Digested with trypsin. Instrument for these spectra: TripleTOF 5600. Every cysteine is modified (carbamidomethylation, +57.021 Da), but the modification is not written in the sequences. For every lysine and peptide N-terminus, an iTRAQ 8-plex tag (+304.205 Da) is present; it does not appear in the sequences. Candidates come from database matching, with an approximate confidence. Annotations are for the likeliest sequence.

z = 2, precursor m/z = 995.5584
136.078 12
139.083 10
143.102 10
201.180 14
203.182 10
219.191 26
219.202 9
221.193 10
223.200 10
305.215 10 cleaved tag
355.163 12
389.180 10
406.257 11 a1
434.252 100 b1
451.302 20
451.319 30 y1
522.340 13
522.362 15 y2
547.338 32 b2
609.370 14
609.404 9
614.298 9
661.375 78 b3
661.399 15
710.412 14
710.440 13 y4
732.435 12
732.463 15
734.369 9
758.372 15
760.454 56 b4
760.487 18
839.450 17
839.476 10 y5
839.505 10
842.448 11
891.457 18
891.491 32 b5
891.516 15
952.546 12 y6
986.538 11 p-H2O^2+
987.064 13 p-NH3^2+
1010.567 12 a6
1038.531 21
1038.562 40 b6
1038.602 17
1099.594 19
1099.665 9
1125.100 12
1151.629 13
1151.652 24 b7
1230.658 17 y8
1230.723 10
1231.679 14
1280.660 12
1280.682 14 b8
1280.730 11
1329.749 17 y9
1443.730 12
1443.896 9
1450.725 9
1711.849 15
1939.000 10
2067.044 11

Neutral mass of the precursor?
Result 1989.102 Da; calc: (m/z − 1.00728) × 2.

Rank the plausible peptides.
ELNVMFIETSAK
Conf.: 0.99

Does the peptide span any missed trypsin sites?
None were missed.

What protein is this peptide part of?
RAB6A, member RAS oncogene family (RAB6A, A0ABI7YVD7), residues 147 to 158.